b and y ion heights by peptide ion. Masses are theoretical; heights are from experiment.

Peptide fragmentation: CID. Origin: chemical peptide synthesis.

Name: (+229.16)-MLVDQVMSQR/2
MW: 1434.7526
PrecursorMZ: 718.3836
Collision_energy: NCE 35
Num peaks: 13
361.211 18 b1+
474.295 21 b2+
573.363 18 b3+
688.390 100 b4+
748.377 14 y6+
816.449 21 b5+
863.404 3 y7+
915.517 24 b6+
962.472 2 y8+
1046.558 12 b7+
1075.556 3 y9+
1133.590 4 b8+
1261.648 2 b9+

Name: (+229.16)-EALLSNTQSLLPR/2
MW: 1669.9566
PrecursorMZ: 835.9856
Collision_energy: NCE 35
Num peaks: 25
272.172 12 y2+
359.213 48 b1+
385.256 14 y3+
430.250 58 b2+
498.340 3 y4+
543.334 86 b3+
564.822 1 y10++
585.372 15 y5+
621.364 5 y11++
656.418 63 b4+
713.430 13 y6+
743.450 25 b5+
814.478 55 y7+
857.493 17 b6+
928.521 31 y8+
958.541 11 b7+
1015.553 100 y9+
1086.599 10 b8+
1128.637 75 y10+
1173.631 18 b9+
1241.721 39 y11+
1286.715 23 b10+
1312.758 48 y12+
1399.799 31 b11+
1496.852 6 b12+

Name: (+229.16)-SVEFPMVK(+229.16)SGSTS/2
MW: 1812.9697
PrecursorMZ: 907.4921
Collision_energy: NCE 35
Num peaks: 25
317.202 16 b1+
398.224 3 y6++
416.271 17 b2+
438.183 2 y5+
513.279 2 y8++
545.313 75 b3+
561.805 4 y9++
635.339 6 y10++
688.904 100 b8++
692.382 62 b4+
732.420 26 b9++
749.395 8 y12++
760.931 51 b10++
789.434 9 b5+
795.441 43 y6+
804.447 33 b11++
854.971 49 b12++
894.509 10 y7+
920.475 11 b6+
1019.543 14 b7+
1025.550 8 y8+
1122.603 92 y9+
1269.671 42 y10+
1398.714 16 y11+
1497.782 9 y12+

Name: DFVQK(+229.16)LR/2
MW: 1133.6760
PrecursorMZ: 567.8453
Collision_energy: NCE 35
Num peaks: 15
175.119 5 y1+
263.103 7 b2+
288.203 2 y2+
362.171 1 b3+
387.263 3 y4++
424.247 2 b5++
436.798 6 y5++
480.789 1 b6++
490.230 2 b4+
510.332 100 y6++
645.461 2 y3+
773.519 6 y4+
847.488 7 b5+
872.588 2 y5+
960.572 9 b6+

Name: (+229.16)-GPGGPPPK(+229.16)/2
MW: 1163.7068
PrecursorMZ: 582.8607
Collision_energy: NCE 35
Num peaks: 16
287.192 43 b1+
334.221 6 y4++
376.276 27 y1+
384.244 5 b2+
439.768 19 y7++
441.266 22 b3+
473.328 35 y2+
498.287 100 b4+
570.381 55 y3+
595.340 10 b5+
667.434 88 y4+
692.393 9 b6+
724.456 24 y5+
781.477 12 y6+
789.446 4 b7+
878.530 53 y7+

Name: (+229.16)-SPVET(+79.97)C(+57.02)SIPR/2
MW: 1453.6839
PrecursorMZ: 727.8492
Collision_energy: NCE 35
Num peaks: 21
272.172 53 y2+
316.663 2 y5++
317.202 43 b1+
385.256 15 y3+
407.170 1 y6++
414.255 13 b2+
472.288 15 y4+
513.323 15 b3+
521.225 2 y8++
569.752 3 y9++
632.318 100 y5+
642.366 32 b4+
813.332 7 y6+
823.380 3 b5+
942.375 3 y7+
983.411 3 b6+
1041.443 20 y8+
1070.443 9 b7+
1138.496 30 y9+
1183.527 18 b8+
1280.579 5 b9+

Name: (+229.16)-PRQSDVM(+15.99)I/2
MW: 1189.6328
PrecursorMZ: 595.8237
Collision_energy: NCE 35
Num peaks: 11
279.137 5 y2+
349.711 2 b4++
378.206 3 y3+
407.224 100 b5++
456.759 14 b6++
483.324 9 b2+
493.233 1 y4+
530.276 68 b7++
580.265 3 y5+
813.442 12 b5+
912.510 13 b6+

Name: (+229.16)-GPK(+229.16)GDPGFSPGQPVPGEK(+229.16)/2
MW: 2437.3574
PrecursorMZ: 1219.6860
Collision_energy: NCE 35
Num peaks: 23
376.276 3 y1+
562.340 1 y3+
659.393 38 y4+
741.502 2 b3+
758.461 2 y5+
792.433 2 b12++
798.524 3 b4+
849.438 2 y15++
855.514 17 y6+
890.493 3 b14++
913.551 100 b5+
1032.052 2 b17++
1040.594 2 y8+
1067.625 2 b7+
1076.594 3 y17++
1137.646 16 y9+
1301.725 9 b9+
1455.800 2 b11+
1525.821 75 y13+
1583.858 17 b12+
1680.911 2 b13+
1697.870 2 y15+
1779.979 34 b14+

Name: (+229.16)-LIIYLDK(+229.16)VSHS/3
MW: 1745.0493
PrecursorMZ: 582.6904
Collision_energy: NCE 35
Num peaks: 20
243.109 7 y2+
330.141 6 y3+
343.254 2 b1+
393.737 5 y5++
429.209 4 y4+
451.251 2 y6++
456.338 11 b2+
507.793 3 y7++
569.422 12 b3+
645.866 2 y9++
659.431 48 b7++
702.408 1 y10++
708.965 81 b8++
732.486 12 b4+
752.481 100 b9++
786.467 3 y5+
821.011 2 b10++
845.570 4 b5+
901.494 3 y6+
960.597 12 b6+

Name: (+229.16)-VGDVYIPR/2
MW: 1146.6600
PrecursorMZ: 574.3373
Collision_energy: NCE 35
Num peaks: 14
175.119 3 y1+
272.172 9 y2+
329.239 8 b1+
385.256 3 y3+
386.260 4 b2+
501.287 100 b3+
548.319 5 y4+
600.355 11 b4+
647.388 95 y5+
762.414 4 y6+
763.419 33 b5+
819.436 20 y7+
876.503 32 b6+
973.556 4 b7+

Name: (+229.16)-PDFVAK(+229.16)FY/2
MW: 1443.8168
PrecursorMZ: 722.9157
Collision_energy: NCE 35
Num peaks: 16
329.150 4 y2+
428.760 3 y5++
442.250 97 b2+
502.294 2 y6++
558.845 69 b6++
559.808 3 y7++
589.318 19 b3+
632.379 53 b7++
686.407 17 y3+
688.387 19 b4+
757.445 26 y4+
759.424 13 b5+
856.513 17 y5+
1003.581 100 y6+
1116.682 1 b6+
1118.608 6 y7+

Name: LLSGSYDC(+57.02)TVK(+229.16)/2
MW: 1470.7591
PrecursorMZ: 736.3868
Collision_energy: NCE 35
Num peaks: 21
227.175 2 b2+
314.207 4 b3+
371.229 2 b4+
376.276 100 y1+
458.261 5 b5+
475.344 44 y2+
507.760 5 y6++
551.276 4 y7++
576.392 45 y3+
579.787 7 y8++
621.324 10 b6+
623.303 74 y9++
679.845 18 y10++
851.449 77 y5+
896.382 6 b8+
997.430 7 b9+
1014.513 39 y6+
1096.498 19 b10+
1101.545 15 y7+
1158.566 15 y8+
1245.598 20 y9+